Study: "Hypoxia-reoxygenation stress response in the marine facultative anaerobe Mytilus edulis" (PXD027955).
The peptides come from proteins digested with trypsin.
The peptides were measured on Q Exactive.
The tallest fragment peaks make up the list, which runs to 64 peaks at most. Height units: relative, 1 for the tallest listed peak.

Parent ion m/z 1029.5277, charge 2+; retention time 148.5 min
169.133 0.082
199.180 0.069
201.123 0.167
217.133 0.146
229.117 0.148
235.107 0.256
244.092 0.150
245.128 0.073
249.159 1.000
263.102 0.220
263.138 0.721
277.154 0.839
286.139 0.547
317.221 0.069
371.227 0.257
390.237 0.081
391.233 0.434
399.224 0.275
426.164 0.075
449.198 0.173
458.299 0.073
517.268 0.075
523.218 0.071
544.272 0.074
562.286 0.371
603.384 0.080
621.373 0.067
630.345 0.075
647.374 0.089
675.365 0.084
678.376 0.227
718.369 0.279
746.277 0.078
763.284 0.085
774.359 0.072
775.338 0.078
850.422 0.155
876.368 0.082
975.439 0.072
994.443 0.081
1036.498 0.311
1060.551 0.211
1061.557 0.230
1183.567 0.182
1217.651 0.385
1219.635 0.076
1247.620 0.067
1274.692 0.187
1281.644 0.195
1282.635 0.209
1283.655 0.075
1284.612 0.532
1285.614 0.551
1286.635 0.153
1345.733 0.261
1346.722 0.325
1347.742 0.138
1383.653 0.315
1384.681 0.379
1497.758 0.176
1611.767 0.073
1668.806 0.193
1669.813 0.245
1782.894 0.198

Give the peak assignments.
263.138 y2, 391.233 y3, 678.376 y6, 850.422 y8, 1036.498 y10, 1183.567 y11, 1284.612 y12, 1383.653 y13, 1611.767 y15, 1668.806 y16, 277.154 b2, 390.237 b3, 562.286 b5, 675.365 b6, 245.128 y2-H2O, 544.272 b5-H2O, 1061.557 b10-H2O, 1247.620 b12-H2O, 249.159 a2, 647.374 a6, 201.123 int VT, 229.117 int DI, 244.092 int GEG, 286.139 int LGD, 399.224 int LLGD, 1285.614 y12 isotope, 1669.813 y16 isotope

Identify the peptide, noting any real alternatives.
{"YLLGDIVTFGEGDSSIKPF": "very strong"}

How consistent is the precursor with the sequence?
Compared with the calculated m/z (1029.5251), the error amounts to +2.5 ppm.

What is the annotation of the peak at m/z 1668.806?
The ion observed at m/z 1668.806 is y16. It represents the last 16 residues (GDIVTFGEGDSSIKPF), charge 1+.

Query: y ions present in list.
y2, y3, y6, y8, y10, y11, y12, y13, y15 and y16.

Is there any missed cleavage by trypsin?
Zero missed sites.